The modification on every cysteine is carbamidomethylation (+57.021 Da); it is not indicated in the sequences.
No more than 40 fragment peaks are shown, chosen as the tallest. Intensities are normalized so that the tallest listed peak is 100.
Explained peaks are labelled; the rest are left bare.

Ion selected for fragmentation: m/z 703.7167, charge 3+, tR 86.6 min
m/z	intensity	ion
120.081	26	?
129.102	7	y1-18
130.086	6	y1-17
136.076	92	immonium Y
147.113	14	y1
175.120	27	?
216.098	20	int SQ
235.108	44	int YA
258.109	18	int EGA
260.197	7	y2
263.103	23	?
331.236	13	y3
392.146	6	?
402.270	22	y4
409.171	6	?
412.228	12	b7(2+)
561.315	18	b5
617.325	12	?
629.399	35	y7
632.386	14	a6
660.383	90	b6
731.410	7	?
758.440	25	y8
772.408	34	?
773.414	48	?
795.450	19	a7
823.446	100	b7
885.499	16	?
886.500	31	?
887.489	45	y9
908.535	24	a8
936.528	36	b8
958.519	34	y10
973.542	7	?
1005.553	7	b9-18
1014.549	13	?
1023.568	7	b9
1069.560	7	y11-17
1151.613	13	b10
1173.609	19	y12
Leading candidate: RLGYAVYISQAEEGAVAALK 99%
Modifications: none | Calculated monoisotopic mass: 2108.1266 Da | Error: +0.8 ppm | Cleavages seen: 13 of 19 | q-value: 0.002 | Source protein: Uncharacterized protein (LOC101248107, A0A3Q7GQM4) | Observed mass: 2108.128 Da | Specificity: one end was not made by the enzyme | Order not fixed by the main ion series: R1-A5, G14-V16

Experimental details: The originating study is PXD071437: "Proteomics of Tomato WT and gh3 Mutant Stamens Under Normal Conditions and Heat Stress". This sample is of Solanum lycopersicum origin. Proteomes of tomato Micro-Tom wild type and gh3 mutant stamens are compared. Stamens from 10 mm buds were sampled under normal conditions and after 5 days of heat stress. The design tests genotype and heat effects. Recorded for this sample: strain: Micro-Tom; material: stamens from 10 mm floral buds. Proteins were cut into peptides with trypsin. The instrument was Q Exactive.